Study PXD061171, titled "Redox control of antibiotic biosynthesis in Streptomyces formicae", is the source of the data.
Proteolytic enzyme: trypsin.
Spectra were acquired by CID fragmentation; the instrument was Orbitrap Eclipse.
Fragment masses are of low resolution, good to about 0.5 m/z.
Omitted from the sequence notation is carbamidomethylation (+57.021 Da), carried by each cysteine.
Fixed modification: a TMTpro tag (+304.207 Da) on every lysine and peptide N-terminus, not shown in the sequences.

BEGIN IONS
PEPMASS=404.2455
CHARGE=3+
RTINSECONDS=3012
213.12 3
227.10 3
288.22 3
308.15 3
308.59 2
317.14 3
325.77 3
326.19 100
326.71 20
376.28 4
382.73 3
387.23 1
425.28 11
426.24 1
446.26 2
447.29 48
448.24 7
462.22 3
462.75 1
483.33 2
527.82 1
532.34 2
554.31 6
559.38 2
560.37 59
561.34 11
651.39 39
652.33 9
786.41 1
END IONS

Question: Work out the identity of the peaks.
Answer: 326.19 = y5^2, 560.37 = b3, 447.29 = b2, 651.39 = y5, 561.34 = b3 13C, 425.28 = y3, 652.33 = y5 13C, 448.24 = b2 13C, 554.31 = y4, 376.28 = b1, 288.22 = y2, 213.12 = y3^2, 382.73 = y6^2, 462.22 = b6^2, 426.24 = y3 13C

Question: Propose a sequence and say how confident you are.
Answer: AALPEHLR
Estimated confidence: confident, 99%

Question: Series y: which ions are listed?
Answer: y2, y3, y4, y5 and y6.